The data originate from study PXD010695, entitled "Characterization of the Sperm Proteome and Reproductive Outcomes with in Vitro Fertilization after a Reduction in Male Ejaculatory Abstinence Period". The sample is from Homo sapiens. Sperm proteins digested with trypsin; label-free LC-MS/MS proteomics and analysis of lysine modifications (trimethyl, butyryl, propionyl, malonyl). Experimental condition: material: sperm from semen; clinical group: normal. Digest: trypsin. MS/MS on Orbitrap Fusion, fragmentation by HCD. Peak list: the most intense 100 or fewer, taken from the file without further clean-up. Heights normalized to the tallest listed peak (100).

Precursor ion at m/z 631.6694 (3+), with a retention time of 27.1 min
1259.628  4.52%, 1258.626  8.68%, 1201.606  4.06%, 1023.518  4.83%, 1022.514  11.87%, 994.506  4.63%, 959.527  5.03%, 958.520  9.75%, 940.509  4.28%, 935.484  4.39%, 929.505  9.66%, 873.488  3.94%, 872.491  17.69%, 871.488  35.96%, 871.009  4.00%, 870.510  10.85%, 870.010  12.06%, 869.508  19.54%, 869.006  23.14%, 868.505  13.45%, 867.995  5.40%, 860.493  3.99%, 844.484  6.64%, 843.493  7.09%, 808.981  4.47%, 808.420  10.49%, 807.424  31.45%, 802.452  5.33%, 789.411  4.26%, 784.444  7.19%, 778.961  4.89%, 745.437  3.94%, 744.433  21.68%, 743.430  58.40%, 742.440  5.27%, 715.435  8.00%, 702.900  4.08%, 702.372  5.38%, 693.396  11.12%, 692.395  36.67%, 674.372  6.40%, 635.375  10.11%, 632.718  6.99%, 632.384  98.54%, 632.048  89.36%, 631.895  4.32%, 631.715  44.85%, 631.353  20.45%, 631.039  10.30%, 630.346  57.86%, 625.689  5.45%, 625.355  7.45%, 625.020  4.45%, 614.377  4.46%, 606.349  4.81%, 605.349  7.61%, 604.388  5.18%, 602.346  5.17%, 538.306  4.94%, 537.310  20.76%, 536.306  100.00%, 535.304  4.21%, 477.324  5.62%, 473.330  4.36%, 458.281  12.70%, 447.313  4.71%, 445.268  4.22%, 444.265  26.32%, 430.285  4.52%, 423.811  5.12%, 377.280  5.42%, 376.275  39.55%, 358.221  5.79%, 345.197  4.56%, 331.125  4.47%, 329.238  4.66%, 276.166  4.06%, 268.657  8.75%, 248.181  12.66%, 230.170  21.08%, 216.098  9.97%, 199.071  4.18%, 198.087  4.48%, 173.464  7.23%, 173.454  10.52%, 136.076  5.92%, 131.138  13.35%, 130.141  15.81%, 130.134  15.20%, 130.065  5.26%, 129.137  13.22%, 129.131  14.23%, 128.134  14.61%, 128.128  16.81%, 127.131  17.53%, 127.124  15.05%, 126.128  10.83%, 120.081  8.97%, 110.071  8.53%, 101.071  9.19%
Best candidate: [TMT6plex]-VDWLQSQN[Deamidated]GVC[Carbamidomethyl]K[TMT6plex]
Match confidence: very strong
Mods: a TMT 6/10/11-plex tag on the N-terminus, deamidation on N8, carbamidomethylation on C11 and a TMT 6/10/11-plex tag on K12
Chemical formula: C77[13C]8H135N19[15N]2O25S
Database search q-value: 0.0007
Protein match: A-kinase anchor protein 3 (AKAP3, O75969)
Protein's organism: Homo sapiens
Observed mass: 1891.986 Da
Order not shown by the fragments: W3-L4
Identified fragments: 101.071 is Q immonium, 126.128 is reporter, 127.124 is reporter, 127.131 is reporter, 128.128 is reporter, 128.134 is reporter, 129.131 is reporter, 129.137 is reporter, 130.134 is reporter, 130.141 is reporter, 131.138 is reporter, 198.087 is QS-H2O internal, 216.098 is QS internal, 230.170 is intact tag, 268.657 is y2 2+, 329.238 is b1, 331.125 is SQN[Deamidated] internal, 376.275 is y1, 377.280 is y1 isotope, 444.265 is b2, 445.268 is b2 isotope, 536.306 is y2, 537.310 is y2 isotope, 602.346 is a3, 635.375 is y3, 692.395 is y4, 693.396 is y4 isotope, 715.435 is a4, 743.430 is b4, 744.433 is b4 isotope, 745.437 is b4 2nd isotope, 807.424 is y5, 808.420 is y5 isotope, 843.493 is a5, 871.488 is b5, 872.491 is b5 isotope, 873.488 is b5 2nd isotope, 935.484 is y6, 940.509 is b6-H2O, 958.520 is b6, 959.527 is b6 isotope, 1022.514 is y7, 1023.518 is y7 isotope, 1201.606 is b8, 1258.626 is b9, 1259.628 is b9 isotope